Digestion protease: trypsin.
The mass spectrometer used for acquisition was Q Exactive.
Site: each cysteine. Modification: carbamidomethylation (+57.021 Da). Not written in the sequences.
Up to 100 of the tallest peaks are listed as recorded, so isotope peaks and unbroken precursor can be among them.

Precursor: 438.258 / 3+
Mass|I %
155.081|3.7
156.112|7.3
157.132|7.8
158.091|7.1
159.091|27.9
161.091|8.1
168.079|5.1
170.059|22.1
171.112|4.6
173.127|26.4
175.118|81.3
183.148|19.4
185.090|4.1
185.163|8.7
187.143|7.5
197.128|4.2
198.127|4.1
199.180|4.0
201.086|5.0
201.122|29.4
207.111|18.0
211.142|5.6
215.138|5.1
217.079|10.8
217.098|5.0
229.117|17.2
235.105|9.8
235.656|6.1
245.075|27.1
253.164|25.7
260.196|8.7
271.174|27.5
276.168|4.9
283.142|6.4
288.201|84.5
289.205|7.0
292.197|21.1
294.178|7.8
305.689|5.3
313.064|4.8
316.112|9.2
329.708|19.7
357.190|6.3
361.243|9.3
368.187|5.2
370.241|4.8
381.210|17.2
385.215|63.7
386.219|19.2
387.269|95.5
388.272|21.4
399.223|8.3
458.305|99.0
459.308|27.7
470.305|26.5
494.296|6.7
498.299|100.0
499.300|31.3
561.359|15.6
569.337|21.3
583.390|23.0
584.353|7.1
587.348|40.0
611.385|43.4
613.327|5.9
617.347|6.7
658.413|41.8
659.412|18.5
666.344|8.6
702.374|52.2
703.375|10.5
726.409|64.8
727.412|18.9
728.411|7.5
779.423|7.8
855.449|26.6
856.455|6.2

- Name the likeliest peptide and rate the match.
  LRDLLDEAIVR (95%)

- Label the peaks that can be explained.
  175.118 y1, 387.269 y3, 458.305 y4, 587.348 y5, 294.178 y5++, 702.374 y6, 385.215 b3, 498.299 b4, 611.385 b5, 726.409 b6, 855.449 b7, 158.091 y1-NH3, 370.241 y3-NH3, 569.337 y5-H2O, 399.223 y7-H2O++, 253.164 b2-NH3, 368.187 b3-NH3, 470.305 a4, 583.390 a5, 201.086 EA internal, 201.122 DL-CO internal, 217.079 DE-CO internal, 229.117 DL internal, 245.075 DE internal, 316.112 DEA internal, 386.219 b3 iso1, 388.272 y3 iso1, 459.308 y4 iso1, 499.300 b4 iso1, 703.375 y6 iso1, 727.412 b6 iso1, 728.411 b6 iso2, 856.455 b7 iso1

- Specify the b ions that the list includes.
  b3, b4, b5, b6 and b7.